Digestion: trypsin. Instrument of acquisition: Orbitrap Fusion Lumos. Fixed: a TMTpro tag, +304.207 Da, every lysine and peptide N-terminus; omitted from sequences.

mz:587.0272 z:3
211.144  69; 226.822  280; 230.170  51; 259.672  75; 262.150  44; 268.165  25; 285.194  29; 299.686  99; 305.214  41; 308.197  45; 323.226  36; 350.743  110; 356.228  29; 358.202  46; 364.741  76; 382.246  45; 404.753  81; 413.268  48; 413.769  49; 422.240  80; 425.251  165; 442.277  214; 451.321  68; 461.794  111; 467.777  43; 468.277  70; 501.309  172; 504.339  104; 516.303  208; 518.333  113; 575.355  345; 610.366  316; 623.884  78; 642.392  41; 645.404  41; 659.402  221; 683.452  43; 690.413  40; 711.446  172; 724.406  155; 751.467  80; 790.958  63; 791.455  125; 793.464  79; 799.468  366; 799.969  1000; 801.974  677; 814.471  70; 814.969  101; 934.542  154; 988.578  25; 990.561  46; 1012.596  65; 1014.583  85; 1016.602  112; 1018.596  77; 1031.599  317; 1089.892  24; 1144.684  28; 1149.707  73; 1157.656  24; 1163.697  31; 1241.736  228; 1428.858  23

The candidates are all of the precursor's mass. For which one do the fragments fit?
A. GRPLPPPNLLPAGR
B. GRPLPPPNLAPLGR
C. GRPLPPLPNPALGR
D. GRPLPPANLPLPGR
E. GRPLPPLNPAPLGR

Answer E: GRPLPPLNPAPLGR.

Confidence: firm, 99%
Fragment annotation: 211.144 -> internal PL, 259.672 -> b2^2, 268.165 -> internal PLG, 299.686 -> b3-17^2, 305.214 -> intact tag, 308.197 -> b3^2, 356.228 -> b4-17^2, 364.741 -> b4^2, 404.753 -> b5-17^2, 413.268 -> b5^2, 413.769 -> b5^2 13C, 422.240 -> internal PPLN, 425.251 -> y4-17, 442.277 -> y4, 461.794 -> b6^2, 467.777 -> y9^2, 501.309 -> b2-17, 516.303 -> y10^2, 518.333 -> b2, 575.355 -> b8^2, 610.366 -> y6, 623.884 -> b9^2, 659.402 -> b10^2, 711.446 -> b4-17, 724.406 -> y7, 934.542 -> y9, 1031.599 -> y10, 1144.684 -> y11, 1149.707 -> b8, 1241.736 -> y12